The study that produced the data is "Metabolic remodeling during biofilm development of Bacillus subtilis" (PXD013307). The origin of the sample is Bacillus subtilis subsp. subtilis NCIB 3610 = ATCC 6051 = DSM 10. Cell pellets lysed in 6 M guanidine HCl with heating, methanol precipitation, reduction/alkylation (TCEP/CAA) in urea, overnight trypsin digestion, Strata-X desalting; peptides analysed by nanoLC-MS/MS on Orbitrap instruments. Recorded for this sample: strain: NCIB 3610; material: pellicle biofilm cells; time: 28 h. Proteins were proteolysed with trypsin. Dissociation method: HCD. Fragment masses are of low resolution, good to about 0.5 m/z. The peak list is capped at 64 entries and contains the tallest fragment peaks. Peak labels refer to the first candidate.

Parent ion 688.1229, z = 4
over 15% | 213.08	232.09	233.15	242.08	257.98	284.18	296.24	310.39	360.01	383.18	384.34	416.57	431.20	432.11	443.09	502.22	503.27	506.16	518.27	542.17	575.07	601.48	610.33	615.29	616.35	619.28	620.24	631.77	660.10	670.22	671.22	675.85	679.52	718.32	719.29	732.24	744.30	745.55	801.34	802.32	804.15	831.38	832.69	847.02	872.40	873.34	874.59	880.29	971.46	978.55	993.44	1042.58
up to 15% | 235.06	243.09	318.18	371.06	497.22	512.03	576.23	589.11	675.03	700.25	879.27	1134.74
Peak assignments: y2 +GR = 232.09, y3 +Q = 360.01, y4 +A = 431.20, y5 +A = 502.22, y6 +L = 615.29, y7 +E = 744.30, y8 +G = 801.34, y9 +A = 872.40, y11 +GI = 1042.58, b5 = 506.16, b6 +L = 619.28, b6 2+ = 310.39, b7 +V = 718.32, b8 +L = 831.38, b9 +F = 978.55, b10 2+ +G = 518.27, b15-H2O 2+ = 745.55, y4 M+1 = 432.11, y5 M+1 = 503.27, y6 M+1 = 616.35, b6 M+1 = 620.24, b7 M+1 = 719.29, y8 M+1 = 802.32, y9 M+1 = 873.34
Best hit: HGTPLLVLFGSNLGTAEGIAGELAAQGR
Assignment confidence: 99%
Precursor mass error: +2.4 ppm | Cleavages seen: 15 of 27 | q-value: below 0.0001 | Measured neutral mass: 2748.462 Da | Order taken from the database: H1-L5, S11-E17, G18-I19, G27-R28